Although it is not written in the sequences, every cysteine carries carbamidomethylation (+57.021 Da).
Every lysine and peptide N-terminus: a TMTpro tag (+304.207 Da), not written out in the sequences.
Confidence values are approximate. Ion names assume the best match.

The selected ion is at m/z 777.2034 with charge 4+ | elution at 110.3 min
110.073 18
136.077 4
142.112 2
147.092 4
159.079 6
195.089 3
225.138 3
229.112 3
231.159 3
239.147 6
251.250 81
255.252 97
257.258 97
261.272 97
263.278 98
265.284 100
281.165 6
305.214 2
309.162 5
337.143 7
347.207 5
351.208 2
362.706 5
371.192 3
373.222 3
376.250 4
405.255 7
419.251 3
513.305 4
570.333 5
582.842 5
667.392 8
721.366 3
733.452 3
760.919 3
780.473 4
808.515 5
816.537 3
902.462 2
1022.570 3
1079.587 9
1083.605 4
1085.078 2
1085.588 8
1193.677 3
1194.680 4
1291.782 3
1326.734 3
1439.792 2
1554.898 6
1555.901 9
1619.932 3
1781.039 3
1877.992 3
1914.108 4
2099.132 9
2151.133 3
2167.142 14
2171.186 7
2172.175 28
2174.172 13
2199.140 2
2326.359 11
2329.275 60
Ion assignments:
- 110.073: immonium H
- 305.214: intact tag
- 362.706: b5++
- 376.250: b1
- 419.251: b6++
- 513.305: b2
- 570.333: b3
- 667.392: b4
- 780.473: y4
- 1022.570: b8
- 1079.587: b9
- 1781.039: b13
- 1914.108: y12
- 2326.359: b18
Top candidate: AHGPGLQGGLVGKPAEFTIDTK
Certainty: highly likely
PTMs: only the fixed ones | Formula: C122[13C]21H232N30[15N]6O39 | Mass error: +1.3 ppm | Backbone bonds with an ion: 11 of 21

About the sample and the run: The origin of the sample is Cricetulus griseus. The sample: run type: fraction series; strain: CHO-K1 GS; material: cells; extract: tryptic peptides, high pH reversed-phase fraction; fraction: fraction 4. Cleavage enzyme: trypsin. The measurements were made on timsTOF Pro.